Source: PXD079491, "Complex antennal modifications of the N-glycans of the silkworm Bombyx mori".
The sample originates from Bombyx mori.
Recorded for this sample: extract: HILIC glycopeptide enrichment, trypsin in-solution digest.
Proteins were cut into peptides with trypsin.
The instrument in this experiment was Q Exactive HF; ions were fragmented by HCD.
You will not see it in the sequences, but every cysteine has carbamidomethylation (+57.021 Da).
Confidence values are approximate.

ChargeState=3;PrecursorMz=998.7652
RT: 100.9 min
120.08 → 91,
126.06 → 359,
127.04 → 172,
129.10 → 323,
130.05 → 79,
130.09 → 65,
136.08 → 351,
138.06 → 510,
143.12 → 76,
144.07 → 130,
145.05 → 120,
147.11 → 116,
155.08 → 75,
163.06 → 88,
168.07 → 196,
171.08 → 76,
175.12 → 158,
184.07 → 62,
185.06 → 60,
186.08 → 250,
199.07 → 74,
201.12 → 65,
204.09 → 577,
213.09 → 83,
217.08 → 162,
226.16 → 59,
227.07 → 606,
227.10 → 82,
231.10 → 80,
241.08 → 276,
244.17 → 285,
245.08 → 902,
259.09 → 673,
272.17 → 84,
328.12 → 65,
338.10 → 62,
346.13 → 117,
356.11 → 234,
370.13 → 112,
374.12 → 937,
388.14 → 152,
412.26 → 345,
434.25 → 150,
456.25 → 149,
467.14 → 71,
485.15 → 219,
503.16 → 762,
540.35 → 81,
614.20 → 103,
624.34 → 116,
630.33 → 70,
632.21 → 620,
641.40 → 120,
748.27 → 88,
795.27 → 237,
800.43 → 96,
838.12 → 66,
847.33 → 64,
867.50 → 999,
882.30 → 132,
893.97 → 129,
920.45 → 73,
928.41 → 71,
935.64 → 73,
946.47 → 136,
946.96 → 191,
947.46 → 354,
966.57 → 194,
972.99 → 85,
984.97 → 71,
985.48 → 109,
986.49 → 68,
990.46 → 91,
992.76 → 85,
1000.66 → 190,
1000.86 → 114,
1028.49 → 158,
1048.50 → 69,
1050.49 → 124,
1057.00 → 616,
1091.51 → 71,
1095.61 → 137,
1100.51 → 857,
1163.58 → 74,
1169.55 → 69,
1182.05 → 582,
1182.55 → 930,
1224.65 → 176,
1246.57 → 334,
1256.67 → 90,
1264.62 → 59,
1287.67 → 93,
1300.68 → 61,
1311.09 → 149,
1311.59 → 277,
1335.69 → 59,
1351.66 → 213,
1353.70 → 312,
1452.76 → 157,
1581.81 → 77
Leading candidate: (ac)-SDEEEYSGSEEEEVEEEVPETKPAPK
Estimated probability: 99%
Mods: acetylation on the N-terminus
Share of listed intensity explained: 71%
Protein match: Troponin T (692913, Q2F5V0)
Location: 2-27
Organism: Bombyx mori
Neutral mass: 2993.274 Da
Stretches of unproven order: P19-E20, P23-A24
Fragment assignments: y(1)-H2O+ at 129.10, b(1)+ at 130.05, y(1)-NH3+ at 130.09, Y immonium at 136.08, y(1)+ at 147.11, int(ET-H2O) at 213.09, a(2)+ at 217.08, y(2)-H2O+ at 226.16, b(2)-H2O+ at 227.07, int(PE) at 227.10, int(ET) at 231.10, int(EE-H2O) at 241.08, y(2)+ at 244.17, b(2)+ at 245.08, int(EE) at 259.09, a(3)+ at 346.13, b(3)-H2O+ at 356.11, int(EEE-H2O) at 370.13, b(3)+ at 374.12, int(EEE) at 388.14, y(4)+ at 412.26, y(8)++ at 434.25, int(PETK) at 456.25, b(4)-H2O+ at 485.15, b(4)+ at 503.16, y(5)+ at 540.35, b(5)-H2O+ at 614.20, int(PETKPA) at 624.34, b(5)+ at 632.21, y(6)+ at 641.40, b(6)+ at 795.27, y(8)+ at 867.50, b(7)+ at 882.30, y(16)++ at 920.45, y(9)+ at 966.57, y(17)++ at 984.97, y(17)++ iso1 at 985.48, p-H2O+++ at 992.76, y(18)++ at 1028.49, y(19)++ at 1057.00, y(20)-H2O++ at 1091.51, y(10)+ at 1095.61, y(20)++ at 1100.51, y(21)++ at 1182.05, y(21)++ iso1 at 1182.55, y(11)+ at 1224.65, y(22)++ at 1246.57, y(23)++ at 1311.09, y(23)++ iso1 at 1311.59, y(12)-H2O+ at 1335.69, y(12)+ at 1353.70, y(13)+ at 1452.76, y(14)+ at 1581.81